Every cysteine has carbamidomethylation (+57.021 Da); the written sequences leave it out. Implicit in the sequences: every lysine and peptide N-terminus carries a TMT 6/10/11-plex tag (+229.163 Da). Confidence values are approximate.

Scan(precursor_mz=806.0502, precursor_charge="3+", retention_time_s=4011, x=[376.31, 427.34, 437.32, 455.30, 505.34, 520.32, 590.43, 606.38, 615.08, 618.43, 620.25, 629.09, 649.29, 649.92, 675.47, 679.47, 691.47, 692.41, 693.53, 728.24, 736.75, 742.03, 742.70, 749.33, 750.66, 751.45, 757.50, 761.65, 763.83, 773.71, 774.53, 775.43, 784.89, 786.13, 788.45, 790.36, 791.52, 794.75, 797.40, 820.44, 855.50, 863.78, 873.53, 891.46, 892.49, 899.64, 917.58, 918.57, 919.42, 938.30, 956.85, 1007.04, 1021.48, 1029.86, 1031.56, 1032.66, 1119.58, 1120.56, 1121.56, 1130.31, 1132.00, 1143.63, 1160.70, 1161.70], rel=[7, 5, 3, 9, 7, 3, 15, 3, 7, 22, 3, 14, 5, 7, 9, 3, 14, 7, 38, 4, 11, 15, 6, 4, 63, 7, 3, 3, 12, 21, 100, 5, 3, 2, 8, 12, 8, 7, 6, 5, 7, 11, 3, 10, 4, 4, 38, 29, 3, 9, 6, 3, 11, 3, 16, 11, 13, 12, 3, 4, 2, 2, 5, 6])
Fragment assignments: 376.31 is y1 | 455.30 is b2-H2O | 505.34 is y2 | 629.09 is b9^2+ | 691.47 is y3 | 692.41 is y3 iso1 | 693.53 is b10^2+ | 750.66 is b11^2+ | 763.83 is y10^2+ | 820.44 is y4 | 863.78 is b13^2+ | 873.53 is b6-H2O | 891.46 is b6 | 892.49 is b6 iso1 | 917.58 is y5 | 1031.56 is y6 | 1032.66 is y6 iso1 | 1119.58 is b8 | 1143.63 is y7-NH3 | 1160.70 is y7
Call: ENGMETPMHENPEWEK
Conf.: 0.99
Modifications: only the fixed ones; Elemental formula: C98[13C]8H160N24[15N]2O34S2; Precursor error: +1.9 ppm; Bonds covered: 9 of 15; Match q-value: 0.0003; Protein's organism: Homo sapiens; Observed mass: 2415.129 Da; Order not shown by the fragments: E1-T6, P7-M8

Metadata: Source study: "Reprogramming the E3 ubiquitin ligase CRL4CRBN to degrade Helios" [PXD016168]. Sample: Homo sapiens. Sample conditions: run type: fraction series; strain: Jurkat; material: cells; health: T-cell acute lymphoblastic leukemia cell line; time: 4 hours; tmt channels: vehicle (DMSO) x3, ALV1 1 µM, ALV2 1 µM; fraction: 16. The digestion used trypsin. Fragment spectra were generated by CID and measured on Orbitrap Fusion Lumos. Fragment masses are of low resolution, good to about 0.5 m/z.